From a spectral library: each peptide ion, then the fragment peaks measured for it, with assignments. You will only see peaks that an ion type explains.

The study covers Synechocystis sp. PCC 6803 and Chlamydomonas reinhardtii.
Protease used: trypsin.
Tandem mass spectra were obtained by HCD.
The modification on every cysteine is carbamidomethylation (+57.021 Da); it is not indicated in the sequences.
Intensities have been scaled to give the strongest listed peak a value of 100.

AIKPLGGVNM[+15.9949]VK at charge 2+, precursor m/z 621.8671
129.102 100 y1-H2O
147.112 3 y1
157.133 12 a2
185.128 3 b2
465.758 4 y9(2+)
507.258 3 y4
529.803 14 y10(2+)
538.298 3 int PLGGVN
656.366 4 y7-CH4SO
720.363 12 y7
769.457 5 y8-CH4SO
833.451 8 y8
866.504 41 y9-CH4SO
930.504 42 y9
Conf.: near certain, 99%

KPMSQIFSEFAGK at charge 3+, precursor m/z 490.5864
120.081 100 imm. F
129.102 15 y1-H2O
204.134 23 y2
217.082 22 int SE
275.171 13 y3
422.237 16 y4
572.284 47 b5
638.315 26 y6
685.370 33 b6
767.365 17 y7-H2O
785.382 18 y7
Conf.: near certain, 99%

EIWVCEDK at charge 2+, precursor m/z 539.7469
159.092 100 imm. W
215.139 82 a2
262.140 25 y2
410.169 18 y6-NH3(2+)
551.212 60 y4
650.281 65 y5
836.361 84 y6
Conf.: near certain, 99%

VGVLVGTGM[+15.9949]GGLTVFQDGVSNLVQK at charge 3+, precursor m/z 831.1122
120.081 100 imm. F
130.086 26 y1-NH3
213.159 31 int VL
256.165 56 b3
257.161 23 y2-H2O
258.143 34 y2-NH3
270.181 35 int GVL
275.172 52 y2
276.134 26 int FQ
341.254 44 a4
369.250 62 b4
374.240 33 y3
391.161 26 int FQD
468.320 25 b5
535.282 27 y10-H2O(2+)
688.397 51 y6
844.489 70 y8
944.480 24 b11
959.512 77 y9
1070.548 41 y10-NH3
1087.568 40 y10
1140.599 68 b13-H2O
1158.617 29 b13
1234.634 71 y11
Conf.: near certain, 99%